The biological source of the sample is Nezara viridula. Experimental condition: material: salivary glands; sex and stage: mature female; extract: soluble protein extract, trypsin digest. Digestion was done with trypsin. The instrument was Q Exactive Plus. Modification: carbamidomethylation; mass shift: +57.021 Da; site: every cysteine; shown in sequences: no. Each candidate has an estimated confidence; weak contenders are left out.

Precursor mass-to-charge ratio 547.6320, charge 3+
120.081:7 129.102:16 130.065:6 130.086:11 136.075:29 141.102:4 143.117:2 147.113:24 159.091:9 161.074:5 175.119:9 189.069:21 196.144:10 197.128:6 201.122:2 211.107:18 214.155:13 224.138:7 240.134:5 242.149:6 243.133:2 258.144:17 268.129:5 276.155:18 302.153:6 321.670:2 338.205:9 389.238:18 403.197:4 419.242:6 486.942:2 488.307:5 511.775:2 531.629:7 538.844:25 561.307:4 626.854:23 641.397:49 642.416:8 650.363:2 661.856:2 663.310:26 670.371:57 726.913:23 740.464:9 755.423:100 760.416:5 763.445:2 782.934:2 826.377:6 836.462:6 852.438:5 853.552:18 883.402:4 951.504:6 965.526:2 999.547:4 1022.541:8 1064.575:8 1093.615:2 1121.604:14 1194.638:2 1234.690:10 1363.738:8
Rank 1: MGISPRPEVWVLEK
Match probability: 99%
Also possible: none in contention
Chemical formula: C75H121N19O20S | Monoisotopic mass: 1639.8756 Da | Precursor mass error: -0.9 ppm | Cleavages seen: 9 of 13 | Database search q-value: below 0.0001 | Source protein: Laminin subunit alpha (NEZAVI_LOCUS2891, A0A9P0GY12) | Location: 129-142 | Observed mass: 1639.874 Da
What each peak is:
129.102 y1-H2O
130.086 y1-NH3
147.113 y1
159.091 Imm-W
161.074 a2
189.069 b2
201.122 internal IS
243.133 internal LE
258.144 y2-H2O
276.155 y2
302.153 b3
321.670 b6²⁺
389.238 y3
488.307 y4
626.854 y10²⁺
661.856 y11-NH3²⁺
670.371 y11²⁺
726.913 y12²⁺
755.423 y13²⁺
999.547 y8
1234.690 y10-H2O